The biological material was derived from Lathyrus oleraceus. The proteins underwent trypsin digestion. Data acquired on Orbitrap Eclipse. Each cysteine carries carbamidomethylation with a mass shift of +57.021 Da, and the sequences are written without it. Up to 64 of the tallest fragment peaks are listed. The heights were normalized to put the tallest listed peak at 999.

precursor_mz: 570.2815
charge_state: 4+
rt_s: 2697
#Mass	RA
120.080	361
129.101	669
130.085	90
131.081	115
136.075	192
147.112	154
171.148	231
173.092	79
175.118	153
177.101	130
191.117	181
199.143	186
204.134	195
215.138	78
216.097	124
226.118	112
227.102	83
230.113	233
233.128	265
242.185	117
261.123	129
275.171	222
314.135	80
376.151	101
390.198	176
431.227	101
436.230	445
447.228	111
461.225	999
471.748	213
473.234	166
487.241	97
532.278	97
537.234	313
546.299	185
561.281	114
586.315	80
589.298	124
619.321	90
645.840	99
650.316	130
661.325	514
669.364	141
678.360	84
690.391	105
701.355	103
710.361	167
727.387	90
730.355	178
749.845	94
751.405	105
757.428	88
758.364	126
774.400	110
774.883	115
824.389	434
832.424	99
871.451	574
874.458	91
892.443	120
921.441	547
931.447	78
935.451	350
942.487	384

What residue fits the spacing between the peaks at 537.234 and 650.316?
A gap of 113.082 fits leucine or isoleucine (L/I), residue mass 113.084.

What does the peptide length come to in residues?
Number of residues: 20.

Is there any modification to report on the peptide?
Yes, it has oxidation on M16.

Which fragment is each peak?
147.112: y1+
204.134: y2+
275.171: y3+
390.198: y4+
537.234: y5+
650.316: y6+
935.451: y9+
532.278: y10++
589.298: y11++
645.840: y12++
710.361: y13++
774.883: y14++
242.185: b2+
730.355: b6+
758.364: b13++
871.451: b15++
129.101: y1-H2O+
130.085: y1-NH3+
473.234: y5-CH4SO+
678.360: y13-CH4SO++
701.355: y13-H2O++
749.845: b13-NH3++
376.151: internal LM[+15.9949]D

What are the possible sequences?
LKAECQEELNKGDLLM[+15.9949]DAGK 0.99